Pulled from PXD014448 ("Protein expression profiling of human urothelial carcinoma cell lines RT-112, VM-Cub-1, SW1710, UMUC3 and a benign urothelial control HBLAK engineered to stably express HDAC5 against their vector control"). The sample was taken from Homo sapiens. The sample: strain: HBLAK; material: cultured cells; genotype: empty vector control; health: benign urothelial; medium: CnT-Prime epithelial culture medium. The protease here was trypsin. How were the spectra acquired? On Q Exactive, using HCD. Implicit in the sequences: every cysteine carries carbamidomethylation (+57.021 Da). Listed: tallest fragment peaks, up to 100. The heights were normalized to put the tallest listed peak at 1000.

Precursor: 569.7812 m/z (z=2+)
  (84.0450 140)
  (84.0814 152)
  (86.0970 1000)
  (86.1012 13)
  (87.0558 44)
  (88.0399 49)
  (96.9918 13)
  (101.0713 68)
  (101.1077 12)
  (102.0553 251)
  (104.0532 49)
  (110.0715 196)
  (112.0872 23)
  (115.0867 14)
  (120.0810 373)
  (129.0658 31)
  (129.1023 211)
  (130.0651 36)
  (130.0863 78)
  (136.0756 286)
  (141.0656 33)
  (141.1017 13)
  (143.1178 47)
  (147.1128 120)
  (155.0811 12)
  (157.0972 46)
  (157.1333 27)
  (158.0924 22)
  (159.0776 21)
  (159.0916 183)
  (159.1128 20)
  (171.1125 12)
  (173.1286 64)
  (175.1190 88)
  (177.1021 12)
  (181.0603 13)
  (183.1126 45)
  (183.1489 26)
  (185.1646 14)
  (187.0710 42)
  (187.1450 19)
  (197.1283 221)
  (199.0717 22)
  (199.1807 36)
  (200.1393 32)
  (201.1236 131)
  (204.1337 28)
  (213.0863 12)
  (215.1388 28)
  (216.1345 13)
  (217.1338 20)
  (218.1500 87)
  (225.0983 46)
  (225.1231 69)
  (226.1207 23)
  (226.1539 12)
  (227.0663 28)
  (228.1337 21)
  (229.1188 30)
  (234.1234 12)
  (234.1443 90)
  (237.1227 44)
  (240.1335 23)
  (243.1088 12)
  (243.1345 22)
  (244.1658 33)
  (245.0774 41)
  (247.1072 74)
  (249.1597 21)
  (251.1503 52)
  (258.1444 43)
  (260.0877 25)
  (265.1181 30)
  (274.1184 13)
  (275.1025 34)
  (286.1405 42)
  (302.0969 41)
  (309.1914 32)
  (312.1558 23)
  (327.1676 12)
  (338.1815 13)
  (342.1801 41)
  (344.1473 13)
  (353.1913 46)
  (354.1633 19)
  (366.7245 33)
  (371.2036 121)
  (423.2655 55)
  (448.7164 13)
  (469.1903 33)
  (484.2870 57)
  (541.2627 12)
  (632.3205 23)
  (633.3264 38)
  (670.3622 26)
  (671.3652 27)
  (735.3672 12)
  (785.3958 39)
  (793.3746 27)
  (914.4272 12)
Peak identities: y1 147.11 | y2 234.14 | y3 371.20 | y4 484.29 | y5 670.36 | y6 785.40 | y7 914.43 | b2 225.12 | b3 354.16 | b4 469.19 | y1-H2O 129.10 | y1-NH3 130.09 | y2-H2O 216.13 | y3-H2O 353.19 | y5-NH3++ 327.17 | y7-H2O++ 448.72 | a1 84.05 | a2 197.13 | internal LE-CO 215.14 | internal HS 225.10 | internal ED-H2O 227.07 | internal LE 243.13 | internal ED 245.08 | internal LH 251.15 | internal LHS 338.18 | K-NH3 immonium 84.08 | L/I immonium 86.10 | D immonium 88.04 | Q immonium 101.07 | K immonium 101.11 | E immonium 102.06 | H immonium 110.07 | W immonium 159.09
Best hit: [Gln->pyro-Glu]-QLEDWLHSK
Conf.: 0.99
PTMs: cyclisation to pyroglutamate on the N-terminus | Chemical formula: C52H75N13O16 | Monoisotopic mass: 1137.5455 Da | Precursor error: +2.1 ppm | Backbone bonds with an ion: 7 of 8 | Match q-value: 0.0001 | Precursor neutral mass: 1137.548 Da | Stretches of unproven order: Q1-L2